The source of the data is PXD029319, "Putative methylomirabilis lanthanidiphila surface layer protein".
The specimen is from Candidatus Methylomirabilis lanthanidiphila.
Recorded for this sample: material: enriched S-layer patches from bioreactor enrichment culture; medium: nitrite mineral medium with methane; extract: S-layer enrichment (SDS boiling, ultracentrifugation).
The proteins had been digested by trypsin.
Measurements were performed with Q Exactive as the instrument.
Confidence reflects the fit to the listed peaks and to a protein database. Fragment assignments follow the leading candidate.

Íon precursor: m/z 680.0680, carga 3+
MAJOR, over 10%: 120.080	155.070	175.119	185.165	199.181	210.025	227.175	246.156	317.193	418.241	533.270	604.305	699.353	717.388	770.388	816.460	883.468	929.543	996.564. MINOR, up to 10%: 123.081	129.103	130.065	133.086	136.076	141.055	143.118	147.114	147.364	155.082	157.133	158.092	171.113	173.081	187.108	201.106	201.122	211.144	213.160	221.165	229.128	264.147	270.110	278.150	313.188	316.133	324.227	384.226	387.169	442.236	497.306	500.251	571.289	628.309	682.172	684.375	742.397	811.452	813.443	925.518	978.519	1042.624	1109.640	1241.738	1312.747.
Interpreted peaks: 158.092 = y1-NH3; 175.119 = y1; 185.165 = int. LV-CO; 199.181 = a2; 211.144 = int. LP; 213.160 = int. LV; 227.175 = b2; 229.128 = y2-NH3; 246.156 = y2; 313.188 = int. ALAG; 316.133 = int. PMS; 317.193 = y3; 324.227 = b3; 387.169 = int. PMSA; 418.241 = y4; 500.251 = int. PMSAL; 533.270 = y5; 571.289 = int. PMSALA; 604.305 = y6; 717.388 = y7; 816.460 = y8; 925.518 = b10; 929.543 = y9; 996.564 = b11; 1042.624 = y10; 1109.640 = b12; 1241.738 = y13; 1312.747 = y14
Candidates:
  LLPMSALAGAALLVLADTAAR (99%)
Modifications: none
Formula: C91H160N24O26S
Error: +8.1 ppm
Matched intensity: 67%
Backbone bonds with an ion: 15 of 20
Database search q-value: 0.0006
Protein's organism: Candidatus Methylomirabilis
Precursor neutral mass: 2037.182 Da